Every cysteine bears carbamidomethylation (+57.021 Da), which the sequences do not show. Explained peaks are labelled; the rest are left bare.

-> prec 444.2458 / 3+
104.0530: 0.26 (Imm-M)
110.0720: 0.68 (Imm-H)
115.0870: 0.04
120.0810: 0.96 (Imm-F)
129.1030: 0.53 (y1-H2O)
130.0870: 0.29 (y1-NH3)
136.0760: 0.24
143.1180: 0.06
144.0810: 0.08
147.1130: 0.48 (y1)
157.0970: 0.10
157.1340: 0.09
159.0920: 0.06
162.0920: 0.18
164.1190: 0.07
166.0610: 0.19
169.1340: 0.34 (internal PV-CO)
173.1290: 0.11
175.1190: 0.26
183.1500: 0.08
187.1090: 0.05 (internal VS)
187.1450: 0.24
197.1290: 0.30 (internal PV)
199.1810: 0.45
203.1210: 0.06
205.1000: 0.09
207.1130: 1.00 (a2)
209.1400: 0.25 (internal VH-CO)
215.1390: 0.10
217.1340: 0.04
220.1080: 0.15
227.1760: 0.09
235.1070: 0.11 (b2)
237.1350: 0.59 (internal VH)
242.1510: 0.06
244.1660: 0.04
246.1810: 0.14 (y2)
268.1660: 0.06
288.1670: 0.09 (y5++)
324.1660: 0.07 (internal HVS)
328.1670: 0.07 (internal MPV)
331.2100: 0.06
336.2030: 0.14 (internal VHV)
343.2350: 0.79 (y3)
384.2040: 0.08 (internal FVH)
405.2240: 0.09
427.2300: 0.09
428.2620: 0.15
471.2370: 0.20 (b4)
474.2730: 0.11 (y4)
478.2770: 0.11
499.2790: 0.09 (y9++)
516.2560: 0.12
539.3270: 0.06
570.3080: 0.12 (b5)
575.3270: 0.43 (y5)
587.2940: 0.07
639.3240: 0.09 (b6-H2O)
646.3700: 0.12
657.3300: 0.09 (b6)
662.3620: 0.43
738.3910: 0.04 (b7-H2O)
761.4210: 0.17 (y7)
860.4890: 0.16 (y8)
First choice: SFVHVSVTMPVK (confidence 99%)
Error: +3.1 ppm | Bonds covered: 10 of 11 | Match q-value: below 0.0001 | Species: Neurospora crassa

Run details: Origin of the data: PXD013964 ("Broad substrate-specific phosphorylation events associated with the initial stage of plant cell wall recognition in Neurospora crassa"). The origin of the sample is Neurospora crassa. The digesting enzyme was trypsin. Spectra were acquired on Q Exactive.